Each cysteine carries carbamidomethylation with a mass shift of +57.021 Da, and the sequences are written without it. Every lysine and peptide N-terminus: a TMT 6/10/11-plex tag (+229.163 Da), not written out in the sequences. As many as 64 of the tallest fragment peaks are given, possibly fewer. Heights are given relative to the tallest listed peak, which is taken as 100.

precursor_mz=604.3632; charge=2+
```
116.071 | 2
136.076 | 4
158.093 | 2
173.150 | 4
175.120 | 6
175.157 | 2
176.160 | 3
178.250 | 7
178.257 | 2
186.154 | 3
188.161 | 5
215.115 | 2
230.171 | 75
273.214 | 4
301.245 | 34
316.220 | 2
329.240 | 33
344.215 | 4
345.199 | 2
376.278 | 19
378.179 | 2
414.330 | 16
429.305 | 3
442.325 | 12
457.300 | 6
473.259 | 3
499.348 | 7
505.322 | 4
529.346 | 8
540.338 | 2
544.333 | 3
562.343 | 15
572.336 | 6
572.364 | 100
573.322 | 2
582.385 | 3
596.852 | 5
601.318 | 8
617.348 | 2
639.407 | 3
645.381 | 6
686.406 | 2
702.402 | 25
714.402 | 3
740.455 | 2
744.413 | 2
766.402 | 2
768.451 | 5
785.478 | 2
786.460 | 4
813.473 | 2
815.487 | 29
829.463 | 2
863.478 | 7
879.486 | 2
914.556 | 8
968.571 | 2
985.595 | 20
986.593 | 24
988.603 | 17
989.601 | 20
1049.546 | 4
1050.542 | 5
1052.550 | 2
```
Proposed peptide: VIGM[Oxidation]GEK [firm]
Formula: C47[13C]8H96N10[15N]2O15S; Calculated monoisotopic mass: 1206.7048 Da; Matched intensity: 63%; Bonds covered: 6 of 6; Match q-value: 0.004; Source protein: HTH OST-type domain-containing protein (Dhaf_2652, B8FW66); Location: 118-124; Species: Desulfitobacterium hafniense; Specificity: one end was not made by the enzyme; Residues the ladder does not order: none
Labelled peaks: 230.171 = intact tag | 301.245 = a1 | 329.240 = b1 | 376.278 = y1 | 414.330 = a2 | 442.325 = b2 | 499.348 = b3 | 505.322 = y2 | 544.333 = y3-H2O | 562.343 = y3 | 572.364 = precursor-CH4SO++ | 582.385 = b4-CH4SO | 639.407 = b5-CH4SO | 645.381 = y4-CH4SO | 702.402 = y5-CH4SO | 766.402 = y5 | 768.451 = b6-CH4SO | 815.487 = y6-CH4SO | 879.486 = y6

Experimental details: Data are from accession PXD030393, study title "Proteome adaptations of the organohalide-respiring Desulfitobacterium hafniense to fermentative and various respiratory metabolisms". Species of origin: Desulfitobacterium hafniense DCB-2. Recorded for this sample: strain: DCB-2; material: cells; extract: OFF-Gel peptide fraction; fraction: 07. enzyme=trypsin. Instrument = Orbitrap Fusion Lumos; fragmentation = HCD.